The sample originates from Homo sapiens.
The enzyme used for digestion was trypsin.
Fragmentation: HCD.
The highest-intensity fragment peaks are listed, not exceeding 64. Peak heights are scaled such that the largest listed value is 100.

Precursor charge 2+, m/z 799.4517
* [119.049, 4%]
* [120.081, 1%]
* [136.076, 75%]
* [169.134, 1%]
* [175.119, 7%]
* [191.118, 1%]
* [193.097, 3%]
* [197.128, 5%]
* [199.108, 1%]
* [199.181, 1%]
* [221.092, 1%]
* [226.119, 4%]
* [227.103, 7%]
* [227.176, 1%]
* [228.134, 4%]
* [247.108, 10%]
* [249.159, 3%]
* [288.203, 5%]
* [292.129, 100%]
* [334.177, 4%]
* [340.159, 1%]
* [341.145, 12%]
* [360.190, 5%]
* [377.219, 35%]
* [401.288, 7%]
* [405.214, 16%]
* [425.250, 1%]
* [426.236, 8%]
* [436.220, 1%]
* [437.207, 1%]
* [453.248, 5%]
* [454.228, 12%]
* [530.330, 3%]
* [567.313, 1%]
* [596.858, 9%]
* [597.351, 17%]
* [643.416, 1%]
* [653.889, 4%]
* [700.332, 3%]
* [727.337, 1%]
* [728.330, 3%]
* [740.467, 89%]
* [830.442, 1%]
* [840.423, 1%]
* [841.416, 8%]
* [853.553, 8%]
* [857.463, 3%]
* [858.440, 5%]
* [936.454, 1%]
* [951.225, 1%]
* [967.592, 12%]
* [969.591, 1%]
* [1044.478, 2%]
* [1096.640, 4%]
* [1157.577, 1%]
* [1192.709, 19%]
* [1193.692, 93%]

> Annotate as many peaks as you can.
y1 175.119
y2 288.203
y3 401.288
y4 530.330
y5 643.416
y6 740.467
y7 853.553
y8 967.592
y9 1096.640
y10 1193.692
y10++ 597.351
y11++ 653.889
b3 292.129
b4 405.214
b8 858.440
b7-H2O 727.337
b7-NH3 728.330
b8-H2O 840.423
b8-NH3 841.416
a4 377.219
a8 830.442
int(GY-CO) 193.097
int(PQ(deam)-CO) 199.108
int(II-CO) 199.181
int(GY) 221.092
int(PQ(deam)) 227.103
int(II) 227.176
int(NI) 228.134
int(GYL) 334.177
int(PQ(deam)N) 341.145
int(LPQ(deam)N) 454.228
imm Y 136.076

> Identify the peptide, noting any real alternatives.
AGYLPQ(deam)NIPLEIIR
Confidence: 0.99
Runners-up: none in contention

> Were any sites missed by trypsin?
No.